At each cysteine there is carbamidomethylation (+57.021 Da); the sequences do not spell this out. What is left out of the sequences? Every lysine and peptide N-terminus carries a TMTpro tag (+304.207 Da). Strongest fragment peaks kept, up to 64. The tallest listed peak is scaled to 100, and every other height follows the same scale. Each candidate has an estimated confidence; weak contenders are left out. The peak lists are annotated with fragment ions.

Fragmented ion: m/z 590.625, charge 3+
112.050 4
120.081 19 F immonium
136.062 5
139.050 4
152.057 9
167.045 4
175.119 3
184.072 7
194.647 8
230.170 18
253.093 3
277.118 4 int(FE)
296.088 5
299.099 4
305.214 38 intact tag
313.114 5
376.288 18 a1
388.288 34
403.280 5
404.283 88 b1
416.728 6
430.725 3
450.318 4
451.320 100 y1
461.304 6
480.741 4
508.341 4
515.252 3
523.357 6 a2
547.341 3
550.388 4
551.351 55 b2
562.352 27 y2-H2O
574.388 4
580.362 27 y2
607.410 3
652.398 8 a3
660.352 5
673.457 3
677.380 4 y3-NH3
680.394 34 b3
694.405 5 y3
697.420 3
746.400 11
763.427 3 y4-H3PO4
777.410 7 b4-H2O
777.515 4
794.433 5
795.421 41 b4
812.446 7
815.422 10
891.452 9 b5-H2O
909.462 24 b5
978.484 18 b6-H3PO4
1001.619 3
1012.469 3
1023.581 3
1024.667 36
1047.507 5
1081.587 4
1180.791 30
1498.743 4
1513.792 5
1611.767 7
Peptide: VFEDNS[Phospho]NEK
Match confidence: 99%
Modifications: phosphorylation on S6
Molecular formula: C61[13C]14H119N14[15N]4O28P
Theoretical neutral mass: 1768.8530 Da
Explained intensity: 63%
Backbone bonds with an ion: 8 of 8
Precursor neutral mass: 1768.853 Da
Stretches of unproven order: none

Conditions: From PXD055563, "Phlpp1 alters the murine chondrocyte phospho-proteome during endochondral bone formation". The biological source of the sample is Mus musculus. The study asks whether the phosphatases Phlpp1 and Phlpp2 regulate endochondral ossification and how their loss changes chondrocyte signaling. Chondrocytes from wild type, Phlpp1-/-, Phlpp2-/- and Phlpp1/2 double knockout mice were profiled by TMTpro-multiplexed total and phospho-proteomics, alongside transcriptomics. Experimental condition: material: chondrocytes; extract: phosphopeptide enriched (Fe-NTA); fraction: 06. Digestion of the proteins employed trypsin. Recorded on Orbitrap Fusion Lumos.